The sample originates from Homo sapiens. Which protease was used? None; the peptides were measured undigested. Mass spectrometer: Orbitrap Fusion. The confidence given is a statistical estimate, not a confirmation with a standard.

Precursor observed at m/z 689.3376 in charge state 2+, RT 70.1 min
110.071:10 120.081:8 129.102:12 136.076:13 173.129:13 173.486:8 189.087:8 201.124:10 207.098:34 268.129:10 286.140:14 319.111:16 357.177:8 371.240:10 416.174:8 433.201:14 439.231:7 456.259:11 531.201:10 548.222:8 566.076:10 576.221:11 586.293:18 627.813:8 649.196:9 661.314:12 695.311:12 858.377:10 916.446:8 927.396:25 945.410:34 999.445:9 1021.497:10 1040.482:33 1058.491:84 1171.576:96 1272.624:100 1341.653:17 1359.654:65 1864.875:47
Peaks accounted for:
- 207.098: y_2 +TS
- 1021.497: y_9
- 286.140: b_3 +[Acetyl]-ATA
- 357.177: b_4 +A
- 695.311: b_7 +SNH
- 858.377: b_8 +Y
- 945.410: b_9 +S
- 1058.491: b_10 +L
- 1171.576: b_11 +L
- 586.293: b_11++
- 1272.624: b_12 +T
- 189.087: y_2-H2O
- 916.446: y_8-H2O
- 268.129: b_3-H2O
- 927.396: b_9-H2O
- 1040.482: b_10-H2O
- 627.813: b_12-H2O++
- 173.129: internal SL-CO
- 201.124: internal SL
- 110.071: immonium H
- 136.076: immonium Y
Peptide: [Acetyl]-ATAASNHYSLLTS
Probability: 99%
Calculated monoisotopic mass: 1376.6572 Da; Matched intensity: 66%; Backbone bonds with an ion: 8 of 12; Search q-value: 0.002; Source protein: POU domain, class 3, transcription factor 2 (POU3F2, P20265); Protein positions: 2-14; Precursor neutral mass: 1376.661 Da; Stretches of unproven order: A1-A3, S5-H7